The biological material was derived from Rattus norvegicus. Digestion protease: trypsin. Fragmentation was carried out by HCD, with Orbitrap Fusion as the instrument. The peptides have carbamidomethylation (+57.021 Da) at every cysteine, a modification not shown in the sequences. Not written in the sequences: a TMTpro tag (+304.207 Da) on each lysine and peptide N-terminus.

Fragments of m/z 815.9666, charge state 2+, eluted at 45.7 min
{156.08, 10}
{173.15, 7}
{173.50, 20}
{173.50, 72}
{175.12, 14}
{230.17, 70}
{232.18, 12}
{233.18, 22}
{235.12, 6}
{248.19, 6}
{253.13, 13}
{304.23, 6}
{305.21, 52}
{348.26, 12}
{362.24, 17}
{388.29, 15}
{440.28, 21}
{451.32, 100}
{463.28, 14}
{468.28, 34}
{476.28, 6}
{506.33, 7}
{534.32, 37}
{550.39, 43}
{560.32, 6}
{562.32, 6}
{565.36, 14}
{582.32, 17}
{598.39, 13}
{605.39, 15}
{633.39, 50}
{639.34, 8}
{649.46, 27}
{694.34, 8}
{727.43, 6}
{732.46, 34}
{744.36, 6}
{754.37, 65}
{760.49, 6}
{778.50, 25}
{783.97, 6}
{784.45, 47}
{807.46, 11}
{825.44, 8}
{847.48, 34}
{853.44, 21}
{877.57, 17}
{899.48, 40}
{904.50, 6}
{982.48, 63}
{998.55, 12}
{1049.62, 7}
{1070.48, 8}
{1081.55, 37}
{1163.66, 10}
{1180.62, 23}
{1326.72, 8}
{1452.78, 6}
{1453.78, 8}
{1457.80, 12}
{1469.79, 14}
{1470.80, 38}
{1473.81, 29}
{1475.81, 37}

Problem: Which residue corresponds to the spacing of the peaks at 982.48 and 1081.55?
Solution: Subtraction gives 99.07, which matches the residue mass of valine (V) (99.07).

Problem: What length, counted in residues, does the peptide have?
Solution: It has 9 residues.

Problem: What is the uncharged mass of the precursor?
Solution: 1629.919 Da = 2 × (m/z − 1.00728).

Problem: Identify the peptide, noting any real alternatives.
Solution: YNGDVEVVK
Estimated probability: 99%
Runners-up: nothing close

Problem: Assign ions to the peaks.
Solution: 451.32: y1; 550.39: y2; 649.46: y3; 778.50: y4; 877.57: y5; 1049.62: y7; 1163.66: y8; 468.28: b1; 582.32: b2; 639.34: b3; 754.37: b4; 853.44: b5; 982.48: b6; 1081.55: b7; 1180.62: b8; 760.49: y4-H2O; 440.28: a1; 825.44: a5; 807.46: p-NH3 2+; 305.21: tag ion